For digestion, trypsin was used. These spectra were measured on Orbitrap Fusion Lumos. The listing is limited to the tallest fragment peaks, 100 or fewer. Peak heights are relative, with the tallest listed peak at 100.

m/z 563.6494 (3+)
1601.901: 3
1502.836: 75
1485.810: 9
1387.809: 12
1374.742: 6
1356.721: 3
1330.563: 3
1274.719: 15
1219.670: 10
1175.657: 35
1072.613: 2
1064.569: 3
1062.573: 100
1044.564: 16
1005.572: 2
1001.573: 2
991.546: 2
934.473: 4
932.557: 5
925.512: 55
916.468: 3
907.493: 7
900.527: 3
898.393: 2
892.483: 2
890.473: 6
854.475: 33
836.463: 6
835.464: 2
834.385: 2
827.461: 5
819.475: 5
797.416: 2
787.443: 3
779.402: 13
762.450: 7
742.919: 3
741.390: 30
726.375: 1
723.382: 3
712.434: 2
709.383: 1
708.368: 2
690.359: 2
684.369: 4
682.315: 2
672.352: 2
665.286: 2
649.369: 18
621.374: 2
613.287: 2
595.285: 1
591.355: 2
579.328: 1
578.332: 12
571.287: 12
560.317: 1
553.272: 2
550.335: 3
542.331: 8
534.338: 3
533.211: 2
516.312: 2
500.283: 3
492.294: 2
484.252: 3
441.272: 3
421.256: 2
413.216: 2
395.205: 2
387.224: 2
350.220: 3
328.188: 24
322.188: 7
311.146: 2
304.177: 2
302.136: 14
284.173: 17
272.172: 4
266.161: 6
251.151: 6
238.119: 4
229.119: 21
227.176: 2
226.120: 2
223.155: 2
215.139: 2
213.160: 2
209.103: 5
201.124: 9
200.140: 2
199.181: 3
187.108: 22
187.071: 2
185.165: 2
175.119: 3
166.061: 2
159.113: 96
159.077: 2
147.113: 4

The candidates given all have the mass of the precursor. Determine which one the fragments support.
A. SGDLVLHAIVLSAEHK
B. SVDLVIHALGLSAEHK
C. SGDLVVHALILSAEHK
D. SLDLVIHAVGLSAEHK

SVDLVIHALGLSAEHK (B).

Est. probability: 0.99
Fragment matches: {"y10": 1062.573, "a2": 159.113, "y14": 1502.836, "y9": 925.512, "y11": 1175.657, "y8": 854.475, "y7": 741.390, "VDL internal": 328.188, "b2": 187.108, "DL internal": 229.119, "y2": 284.173, "y10-H2O": 1044.564, "y12": 1274.719, "b3": 302.136, "y13": 1387.809, "y5": 571.287, "LS internal": 201.124, "y14-NH3": 1485.810, "y9-H2O": 907.493, "IHA internal": 322.188, "IH internal": 251.151, "y8-H2O": 836.463, "y2-H2O": 266.161, "HA internal": 209.103, "y6": 684.369, "y1": 147.113, "y7-H2O": 723.382, "y15": 1601.901, "VIH internal": 350.220, "y14-H2O^2+": 742.919, "y4": 484.252, "DLVI internal": 441.272, "y3": 413.216, "VIHA internal": 421.256, "LV-CO internal": 185.165, "LV internal": 213.160, "y3-H2O": 395.205, "b10": 1005.572, "SA internal": 159.077, "IH-CO internal": 223.155, "y5-H2O": 553.272, "b8": 835.464, "y11-H2O^2+": 579.328}